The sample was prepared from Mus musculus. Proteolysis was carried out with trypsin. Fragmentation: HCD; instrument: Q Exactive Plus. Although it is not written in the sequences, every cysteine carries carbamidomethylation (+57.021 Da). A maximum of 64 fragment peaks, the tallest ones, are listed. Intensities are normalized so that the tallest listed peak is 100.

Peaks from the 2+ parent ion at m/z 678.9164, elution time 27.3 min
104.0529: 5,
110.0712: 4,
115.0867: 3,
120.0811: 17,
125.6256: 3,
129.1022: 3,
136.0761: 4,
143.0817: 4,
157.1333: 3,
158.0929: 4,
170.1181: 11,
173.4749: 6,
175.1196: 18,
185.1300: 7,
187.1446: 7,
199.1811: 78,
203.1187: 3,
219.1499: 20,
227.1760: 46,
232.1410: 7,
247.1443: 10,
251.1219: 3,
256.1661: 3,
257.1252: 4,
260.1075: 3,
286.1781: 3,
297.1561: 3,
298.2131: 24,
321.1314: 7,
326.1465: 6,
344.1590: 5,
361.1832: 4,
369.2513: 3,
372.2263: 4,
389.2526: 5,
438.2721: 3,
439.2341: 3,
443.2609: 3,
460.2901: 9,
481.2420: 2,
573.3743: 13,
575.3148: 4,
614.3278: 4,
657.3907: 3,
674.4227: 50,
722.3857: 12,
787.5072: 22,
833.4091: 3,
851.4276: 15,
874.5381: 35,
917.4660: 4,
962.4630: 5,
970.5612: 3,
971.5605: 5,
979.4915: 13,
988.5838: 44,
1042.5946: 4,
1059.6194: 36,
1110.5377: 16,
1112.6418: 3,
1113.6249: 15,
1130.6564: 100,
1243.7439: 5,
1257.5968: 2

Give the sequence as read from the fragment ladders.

Neutral mass 1355.818 Da (precursor m/z 678.9164, 2+).

Stepping through the y ions from the C-terminus, beginning from water plus a proton (19.018):
y1 175.1196: +156.1018 = R
y 389.2526: +214.1330 = possibly L/I + T (order not shown)
y 460.2901: +71.0375 = A
y 573.3743: +113.0842 = L/I
y 674.4227: +101.0484 = T
y 787.5072: +113.0845 = L/I
y 874.5381: +87.0309 = S
y 988.5838: +114.0457 = N
y 1059.6194: +71.0356 = A
y 1130.6564: +71.0370 = A
y 1243.7439: +113.0875 = L/I
Delta (MH+ - last y): 113.08 = L/I

Reading from the N-terminal end, the b series starts at a proton (1.007):
b2 227.1760: +226.1687 = tentatively L/I + L/I
b3 298.2131: +71.0371 = A
b4 369.2513: +71.0382 = A

These singly charged ions give only part of the sequence: LLAANSLTLA[gap 214.1330]R. Any L could be I.

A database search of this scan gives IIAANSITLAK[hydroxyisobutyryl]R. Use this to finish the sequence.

The gap of 214.1330 is K[hydroxyisobutyryl], calculated 214.132.
The whole peptide comes to 1355.814 Da, against 1355.818 measured.

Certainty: probable
Annotation:
- 115.0867: AA-28 internal
- 143.0817: AA internal
- 157.1333: IA-28 internal
- 158.0929: y1-17
- 175.1196: y1
- 185.1300: IA internal
- 199.1811: a2
- 227.1760: b2
- 256.1661: IAA internal
- 257.1252: AAN internal
- 286.1781: AK[hydroxyisobutyryl] internal
- 298.2131: b3
- 344.1590: AANS internal
- 369.2513: b4
- 372.2263: y2-17
- 389.2526: y2
- 443.2609: y3-17
- 460.2901: y3
- 573.3743: y4
- 657.3907: y5-17
- 674.4227: y5
- 787.5072: y6
- 874.5381: y7
- 971.5605: y8-17
- 988.5838: y8
- 1042.5946: y9-17
- 1059.6194: y9
- 1112.6418: y10-18
- 1113.6249: y10-17
- 1130.6564: y10
- 1243.7439: y11